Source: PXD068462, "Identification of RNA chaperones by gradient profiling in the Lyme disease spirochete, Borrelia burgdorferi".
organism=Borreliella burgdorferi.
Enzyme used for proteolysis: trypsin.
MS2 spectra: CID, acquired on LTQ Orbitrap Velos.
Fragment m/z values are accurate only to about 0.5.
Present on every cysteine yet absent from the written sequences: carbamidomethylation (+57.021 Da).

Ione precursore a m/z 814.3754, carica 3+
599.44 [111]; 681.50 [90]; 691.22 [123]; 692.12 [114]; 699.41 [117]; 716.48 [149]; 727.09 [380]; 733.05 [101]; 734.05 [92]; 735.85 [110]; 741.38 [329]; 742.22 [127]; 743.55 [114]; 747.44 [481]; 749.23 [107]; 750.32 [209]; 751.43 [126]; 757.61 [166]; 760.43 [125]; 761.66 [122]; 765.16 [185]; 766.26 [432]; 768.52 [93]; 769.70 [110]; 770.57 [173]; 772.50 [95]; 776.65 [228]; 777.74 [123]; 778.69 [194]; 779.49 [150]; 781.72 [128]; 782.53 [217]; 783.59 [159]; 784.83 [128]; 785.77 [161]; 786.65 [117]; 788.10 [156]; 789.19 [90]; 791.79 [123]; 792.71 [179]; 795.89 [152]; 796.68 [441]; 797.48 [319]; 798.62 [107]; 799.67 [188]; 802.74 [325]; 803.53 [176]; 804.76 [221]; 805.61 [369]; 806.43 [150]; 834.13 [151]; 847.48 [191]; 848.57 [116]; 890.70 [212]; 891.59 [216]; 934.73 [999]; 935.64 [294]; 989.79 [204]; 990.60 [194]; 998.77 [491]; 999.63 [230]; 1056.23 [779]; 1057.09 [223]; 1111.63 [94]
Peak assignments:
* 847.48 = y8
* 727.09 = y13 2+
* 776.65 = y14 2+ +V
* 834.13 = y15 2+ +D
* 934.73 = y17 2+ +SN
* 998.77 = y18 2+ +Q
* 1056.23 = y19 2+ +D
* 848.57 = y8 M+1
Candidate: SDQDQSNDVANYEKPSSQSITK
Probability correct: 90%
Elemental formula: C99H157N29O43 | Monoisotopic mass: 2440.0990 Da | Precursor mass error: +2.2 ppm | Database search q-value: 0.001 | Protein: Uncharacterized protein (BB_0749, O51690) | Residues: 326-347 | Protein's organism: Borreliella burgdorferi | Stretches of unproven order: S1-Q3, S6-N7, A10-K14, P15-K22